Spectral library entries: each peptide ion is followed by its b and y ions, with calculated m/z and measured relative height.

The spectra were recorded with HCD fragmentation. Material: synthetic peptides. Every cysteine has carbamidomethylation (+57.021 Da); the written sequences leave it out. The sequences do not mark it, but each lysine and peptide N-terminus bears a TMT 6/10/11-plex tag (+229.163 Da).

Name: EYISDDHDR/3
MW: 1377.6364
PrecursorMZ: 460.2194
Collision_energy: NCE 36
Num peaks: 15
175.12 40 y1
214.11 21 y3(2+)
271.62 11 y4(2+)
290.15 18 y2
329.13 3 y5(2+)
359.21 74 b1
372.65 3 y6(2+)
427.20 45 y3
522.28 100 b2
542.23 24 y4
635.36 15 b3
657.26 15 y5
744.29 34 y6
837.42 8 b5
952.45 3 b6

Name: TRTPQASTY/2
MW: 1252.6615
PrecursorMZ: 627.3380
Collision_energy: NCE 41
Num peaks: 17
182.08 100 y1
283.13 64 y2
331.22 17 b1
343.21 25 b4(2+)
407.24 78 b5(2+)
442.76 50 b6(2+)
486.28 58 b7(2+)
487.32 31 b2
536.80 31 b8(2+)
569.26 6 y5
588.37 11 b3
666.31 19 y6
685.42 28 b4
813.48 42 b5
884.52 25 b6
923.46 14 y8
971.55 17 b7

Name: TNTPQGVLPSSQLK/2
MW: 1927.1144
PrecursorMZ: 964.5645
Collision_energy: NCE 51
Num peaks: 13
331.22 85 b1
376.28 40 y1
445.26 100 b2
489.36 18 y2
546.31 53 b3
617.42 3 y3
643.36 3 b4
704.45 4 y4
771.42 19 b5
791.48 3 y5
828.44 21 b6
888.54 5 y6
927.51 4 b7

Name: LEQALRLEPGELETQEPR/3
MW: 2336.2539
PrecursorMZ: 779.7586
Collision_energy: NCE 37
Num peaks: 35
175.12 14 y1
272.17 100 y2
343.25 10 b1
401.21 2 y3
470.79 12 b6(2+)
472.30 10 b2
527.33 3 b7(2+)
529.27 3 y4
591.86 30 b8(2+)
600.36 9 b3
630.32 14 y5
640.38 1 b9(2+)
668.89 3 b10(2+)
671.39 17 b4
733.41 20 b11(2+)
759.36 6 y6
777.40 1 y13(2+)
784.48 6 b5
789.96 8 b12(2+)
833.94 1 y14(2+)
854.48 18 b13(2+)
869.46 1 y15(2+)
872.45 8 y7
905.00 6 b14(2+)
933.49 5 y16(2+)
969.03 10 b15(2+)
998.01 4 y17(2+)
1001.49 1 y8
1033.55 14 b16(2+)
1058.51 4 y9
1082.08 2 b17(2+)
1155.56 23 y10
1182.70 3 b8
1284.61 2 y11
1397.69 2 y12

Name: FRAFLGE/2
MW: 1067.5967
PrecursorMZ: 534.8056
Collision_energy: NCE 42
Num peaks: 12
148.06 88 y1
205.08 100 y2
318.17 16 y3
376.23 68 b4(2+)
377.24 40 b1
432.77 16 b5(2+)
461.28 20 b6(2+)
533.34 12 b2
536.27 8 y5
604.38 16 b3
692.37 24 y6
751.45 28 b4

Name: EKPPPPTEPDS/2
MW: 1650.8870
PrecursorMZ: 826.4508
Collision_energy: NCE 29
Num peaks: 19
221.08 6 y2
318.13 61 y3
359.21 7 b1
447.17 3 y4
504.32 10 b5(2+)
552.84 4 b6(2+)
603.37 18 b7(2+)
645.27 5 y6
667.89 100 b8(2+)
716.47 43 b2
742.33 13 y7
773.93 29 b10(2+)
813.52 12 b3
839.38 8 y8
910.58 2 b4
936.43 18 y9
1205.73 5 b7
1293.69 1 y10
1334.77 29 b8

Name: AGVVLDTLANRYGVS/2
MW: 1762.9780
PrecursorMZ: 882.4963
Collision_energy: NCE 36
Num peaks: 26
205.12 3 y2
301.21 51 b1
358.23 54 b2
425.20 2 y4
457.30 100 b3
556.37 71 b4
581.30 9 y5
669.45 27 b5
670.40 27 b11(2+)
695.35 9 y6
751.93 7 b12(2+)
766.38 12 y7
780.44 23 b13(2+)
784.48 84 b6
829.97 22 b14(2+)
879.47 9 y8
885.52 27 b7
980.52 91 y9
998.61 14 b8
1069.65 14 b9
1095.54 17 y10
1183.69 5 b10
1208.63 19 y11
1307.70 21 y12
1406.76 3 y13
1463.79 12 y14

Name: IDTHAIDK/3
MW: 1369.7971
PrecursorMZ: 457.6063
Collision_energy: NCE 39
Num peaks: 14
343.25 14 b1
348.70 61 b4(2+)
376.28 82 y1
384.22 11 b5(2+)
406.75 6 y5(2+)
457.27 5 y6(2+)
458.28 100 b2
491.30 67 y2
498.27 2 b7(2+)
559.33 77 b3
604.39 40 y3
675.42 31 y4
696.39 6 b4
767.42 2 b5